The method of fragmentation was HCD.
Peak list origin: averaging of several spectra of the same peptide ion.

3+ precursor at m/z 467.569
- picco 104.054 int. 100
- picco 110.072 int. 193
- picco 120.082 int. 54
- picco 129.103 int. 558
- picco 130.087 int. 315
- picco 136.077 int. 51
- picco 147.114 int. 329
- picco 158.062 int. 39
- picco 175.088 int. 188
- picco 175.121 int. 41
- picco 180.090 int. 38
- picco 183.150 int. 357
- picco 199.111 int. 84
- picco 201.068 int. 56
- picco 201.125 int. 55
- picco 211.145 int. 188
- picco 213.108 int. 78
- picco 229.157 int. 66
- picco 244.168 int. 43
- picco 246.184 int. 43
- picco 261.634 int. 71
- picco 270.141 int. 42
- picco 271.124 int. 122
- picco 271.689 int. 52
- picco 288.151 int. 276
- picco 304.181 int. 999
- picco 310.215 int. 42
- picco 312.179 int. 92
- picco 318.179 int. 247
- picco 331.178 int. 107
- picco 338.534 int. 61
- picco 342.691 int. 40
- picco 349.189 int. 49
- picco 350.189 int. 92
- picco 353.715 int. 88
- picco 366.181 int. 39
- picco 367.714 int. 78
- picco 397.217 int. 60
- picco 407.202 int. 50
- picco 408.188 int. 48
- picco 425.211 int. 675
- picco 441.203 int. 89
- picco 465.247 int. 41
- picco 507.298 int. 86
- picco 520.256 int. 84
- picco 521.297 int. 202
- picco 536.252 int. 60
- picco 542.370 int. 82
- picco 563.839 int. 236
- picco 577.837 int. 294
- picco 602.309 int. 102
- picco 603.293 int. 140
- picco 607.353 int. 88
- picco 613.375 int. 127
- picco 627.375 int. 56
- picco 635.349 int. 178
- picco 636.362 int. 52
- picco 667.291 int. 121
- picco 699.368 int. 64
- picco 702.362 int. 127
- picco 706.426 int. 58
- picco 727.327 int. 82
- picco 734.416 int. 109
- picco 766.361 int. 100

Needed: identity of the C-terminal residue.
Residue: lysine (K).

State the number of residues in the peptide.
A total of 11 residues.

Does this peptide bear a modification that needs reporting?
Yes, it bears oxidation on G8 and oxidation on W10.

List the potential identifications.
MRHPLVMG(ox)NW(ox)K - 85%; else MRHPLVM(ox)G(ox)NWK - 15%

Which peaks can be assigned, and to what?
y1	147.114
y2	349.189
y4	536.252
y5	667.291
y6	766.361
b2	288.151
b3	425.211
b3 2+	213.108
b4 2+	261.634
b5	635.349
b5 2+	318.179
b6	734.416
b6 2+	367.714
y1-H2O	129.103
y1-NH3	130.087
y2-H2O	331.178
b2-H2O	270.141
b2-NH3	271.124
b3-H2O	407.202
b3-NH3	408.188
a3	397.217
a5	607.353
a6	706.426
int(PLV)	310.215
immonium M	104.054
immonium H	110.072
b5 13C	636.362

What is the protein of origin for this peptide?
Triosephosphate isomerase (tpiA, P0A858), residues 1 to 11.

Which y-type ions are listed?
y1, y2, y4, y5 and y6.

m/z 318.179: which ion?
The signal at m/z 318.179 is annotated b5 2+: the first 5 residues (MRHPL), charge 2+.